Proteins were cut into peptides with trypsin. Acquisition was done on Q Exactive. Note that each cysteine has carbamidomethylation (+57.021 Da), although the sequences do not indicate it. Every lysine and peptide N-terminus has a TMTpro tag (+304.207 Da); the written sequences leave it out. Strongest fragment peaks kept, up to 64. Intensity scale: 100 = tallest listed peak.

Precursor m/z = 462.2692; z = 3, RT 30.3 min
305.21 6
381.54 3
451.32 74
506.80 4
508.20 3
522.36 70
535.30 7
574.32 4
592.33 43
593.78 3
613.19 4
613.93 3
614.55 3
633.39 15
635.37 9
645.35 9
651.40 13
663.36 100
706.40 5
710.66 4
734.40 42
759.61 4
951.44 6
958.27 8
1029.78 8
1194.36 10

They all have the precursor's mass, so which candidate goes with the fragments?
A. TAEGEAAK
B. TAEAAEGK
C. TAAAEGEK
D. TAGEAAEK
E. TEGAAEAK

The answer is TEGAAEAK, option E. Matching the b and y ions to the spectrum gives 3 for A, 1 for B, 1 for C, 4 for D and 7 for E.

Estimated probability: 99%
Interpreted peaks: 451.32 is y1, 522.36 is y2, 651.40 is y3, 535.30 is b2, 592.33 is b3, 663.36 is b4, 734.40 is b5, 633.39 is y3-H2O, 574.32 is b3-H2O, 645.35 is b4-H2O, 635.37 is a4, 706.40 is a5, 305.21 is whole tag